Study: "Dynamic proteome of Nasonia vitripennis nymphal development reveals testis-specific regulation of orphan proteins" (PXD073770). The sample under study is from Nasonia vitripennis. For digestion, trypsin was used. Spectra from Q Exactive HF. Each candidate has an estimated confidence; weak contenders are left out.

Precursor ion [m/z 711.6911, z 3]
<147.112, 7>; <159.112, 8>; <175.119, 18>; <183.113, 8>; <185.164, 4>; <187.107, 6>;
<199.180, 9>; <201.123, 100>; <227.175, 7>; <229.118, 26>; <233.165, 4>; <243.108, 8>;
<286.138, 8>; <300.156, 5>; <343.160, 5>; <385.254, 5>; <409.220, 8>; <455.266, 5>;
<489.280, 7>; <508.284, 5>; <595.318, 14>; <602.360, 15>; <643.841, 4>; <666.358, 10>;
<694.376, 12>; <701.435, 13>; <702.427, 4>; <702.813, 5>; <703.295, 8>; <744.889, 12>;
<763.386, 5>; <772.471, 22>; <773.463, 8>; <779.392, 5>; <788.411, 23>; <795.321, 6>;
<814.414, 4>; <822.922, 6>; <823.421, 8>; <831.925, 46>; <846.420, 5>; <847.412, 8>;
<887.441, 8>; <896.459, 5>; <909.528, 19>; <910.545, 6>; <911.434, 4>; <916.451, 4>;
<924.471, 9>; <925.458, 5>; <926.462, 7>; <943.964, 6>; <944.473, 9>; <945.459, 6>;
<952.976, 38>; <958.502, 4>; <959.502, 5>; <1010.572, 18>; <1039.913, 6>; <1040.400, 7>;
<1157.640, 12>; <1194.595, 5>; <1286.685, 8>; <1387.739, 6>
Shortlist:
* DLGGQSSTTEFTHAVINSLR [0.99]
Modifications: none
Elemental formula: C90H145N27O33
Calculated monoisotopic mass: 2132.0498 Da
Share of listed intensity explained: 70%
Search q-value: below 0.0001
Source protein: Isocitrate dehydrogenase [NAD] subunit, mitochondrial (A0A7M7QYD1)
Organism: Nasonia vitripennis
Observed mass: 2132.051 Da
Order taken from the database: D1-L2, N17-L19
Annotated peaks: 175.119 = y1, 201.123 = a2, 229.118 = b2, 243.108 = internal GGQ, 286.138 = b3, 343.160 = b4, 409.220 = internal THAV, 455.266 = y8++, 489.280 = y4, 602.360 = y5, 643.841 = y11++, 694.376 = y12++, 701.435 = y6, 744.889 = y13++, 772.471 = y7, 779.392 = y14-H2O++, 788.411 = y14++, 822.922 = y15-H2O++, 823.421 = y15-NH3++, 831.925 = y15++, 887.441 = y16-NH3++, 909.528 = y8, 924.471 = y17++, 943.964 = y18-H2O++, 944.473 = y18-NH3++, 952.976 = y18++, 1010.572 = y9, 1157.640 = y10, 1286.685 = y11, 1387.739 = y12